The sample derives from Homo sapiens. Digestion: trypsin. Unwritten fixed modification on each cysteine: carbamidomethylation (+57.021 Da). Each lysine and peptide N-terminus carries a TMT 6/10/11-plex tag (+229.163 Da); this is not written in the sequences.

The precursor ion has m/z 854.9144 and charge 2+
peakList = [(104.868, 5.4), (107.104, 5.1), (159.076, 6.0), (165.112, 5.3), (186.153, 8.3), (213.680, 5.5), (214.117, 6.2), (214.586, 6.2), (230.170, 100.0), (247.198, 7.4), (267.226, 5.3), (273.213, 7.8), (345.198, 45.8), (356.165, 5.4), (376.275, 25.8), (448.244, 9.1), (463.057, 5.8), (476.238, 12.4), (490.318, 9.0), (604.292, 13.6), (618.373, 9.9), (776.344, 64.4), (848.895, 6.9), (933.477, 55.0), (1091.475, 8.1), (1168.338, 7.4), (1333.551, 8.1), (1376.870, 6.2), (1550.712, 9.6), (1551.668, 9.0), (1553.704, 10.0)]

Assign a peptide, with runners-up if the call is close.
DMQGDGEEQNK [99%]

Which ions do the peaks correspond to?
376.28 → y1
490.32 → y2
618.37 → y3
933.48 → y6
345.20 → b1
476.24 → b2
604.29 → b3
776.34 → b5
1333.55 → b10
448.24 → a2
230.17 → cleaved tag